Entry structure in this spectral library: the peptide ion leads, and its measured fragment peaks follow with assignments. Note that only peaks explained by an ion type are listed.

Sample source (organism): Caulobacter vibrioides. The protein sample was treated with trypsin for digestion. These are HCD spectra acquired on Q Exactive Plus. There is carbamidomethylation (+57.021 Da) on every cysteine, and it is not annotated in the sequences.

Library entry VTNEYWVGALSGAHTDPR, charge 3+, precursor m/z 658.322
136.076 42 immonium Y
159.092 56 immonium W
173.128 67 a2
175.119 93 y1
183.113 29 b2-H2O
201.123 48 b2
216.098 64 int(TN)
226.082 38 int(NE-H2O)
244.093 78 int(NE)
254.162 19 y2-H2O
255.144 25 y2-NH3
272.172 999 y2
297.156 41 b3-H2O
315.168 24 b3
322.156 19 int(YW-CO)
345.140 47 int(TNE)
350.149 39 int(YW)
354.141 24 int(HTD)
407.157 63 int(NEY)
444.210 34 b4
508.206 19 int(TNEY)
625.310 21 y5
753.360 42 y7
793.350 21 b6
840.396 54 y8
953.482 31 y9
1081.538 89 y11
1180.609 41 y12
Confidence: confident

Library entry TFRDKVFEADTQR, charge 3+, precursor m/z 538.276
120.081 999 immonium F
158.093 67 y1-NH3
175.119 246 y1
221.128 221 a2
249.123 217 b2
277.118 142 int(FE)
286.152 58 y2-NH3
303.178 77 y2
343.195 110 int(DKV)
365.205 388 b6-H2O++
374.211 255 b6++
400.231 69 int(RDK)
404.225 502 y3
447.745 80 b7++
519.251 308 y4
547.301 84 int(FRDK)
590.289 799 y5
648.345 433 b5
701.318 125 y6-H2O
719.421 80 a6
729.406 73 b6-H2O
747.414 224 b6
866.398 422 y7
Confidence: confident

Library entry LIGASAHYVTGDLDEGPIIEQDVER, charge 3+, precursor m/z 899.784
199.180 492 a2
211.144 223 int(PI)
227.175 166 b2
245.077 84 int(DE)
268.166 162 int(GPI)
302.098 86 int(DEG)
304.161 82 y2
403.230 208 y3
518.257 146 y4
549.793 394 y9++
578.301 75 y10++
593.299 95 b12++
646.313 345 y5
650.359 126 b7
757.347 109 y6-H2O
775.357 993 y6
813.423 189 b8
888.443 999 y7
912.492 250 b9
1001.527 216 y8
1013.536 127 b10
1098.579 705 y9
1155.600 493 y10
1185.590 327 b12
1284.636 138 y11
1298.669 138 b13
1399.663 134 y12
1413.705 208 b14
1542.743 185 b15
1599.768 338 b16
Confidence: confident